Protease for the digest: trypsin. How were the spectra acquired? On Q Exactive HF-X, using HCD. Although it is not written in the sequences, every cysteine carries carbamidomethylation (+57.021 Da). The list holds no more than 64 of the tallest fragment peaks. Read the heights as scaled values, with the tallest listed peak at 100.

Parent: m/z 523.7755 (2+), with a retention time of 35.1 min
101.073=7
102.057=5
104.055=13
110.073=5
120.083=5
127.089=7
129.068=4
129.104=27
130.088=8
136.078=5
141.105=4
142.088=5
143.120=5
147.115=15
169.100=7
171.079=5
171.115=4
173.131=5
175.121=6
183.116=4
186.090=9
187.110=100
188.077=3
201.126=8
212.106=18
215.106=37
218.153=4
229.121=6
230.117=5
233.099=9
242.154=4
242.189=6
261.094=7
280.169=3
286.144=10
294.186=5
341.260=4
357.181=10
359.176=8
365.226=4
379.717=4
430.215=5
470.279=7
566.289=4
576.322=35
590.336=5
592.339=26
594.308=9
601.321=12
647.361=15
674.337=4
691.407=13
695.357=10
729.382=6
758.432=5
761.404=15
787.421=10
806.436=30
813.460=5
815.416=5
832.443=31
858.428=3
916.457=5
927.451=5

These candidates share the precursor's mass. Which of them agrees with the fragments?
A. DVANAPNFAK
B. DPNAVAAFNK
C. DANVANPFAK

A, i.e. DVANAPNFAK.

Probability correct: 0.99
Peak annotations: 187.11 = a2; 215.11 = b2; 576.32 = y5; 832.44 = y8; 129.10 = y1-H2O; 212.11 = PN internal; 647.36 = y6; 147.12 = y1; 761.40 = y7; 286.14 = b3; 186.09 = AN internal; 359.18 = PNF internal; 130.09 = y1-NH3; 201.13 = y2-NH3; 169.10 = AP internal; 120.08 = F immonium; 143.12 = VA-CO internal; 430.22 = APNF internal; 815.42 = y8-NH3; 365.23 = y3; 141.11 = AP-CO internal; 218.15 = y2; 171.12 = VA internal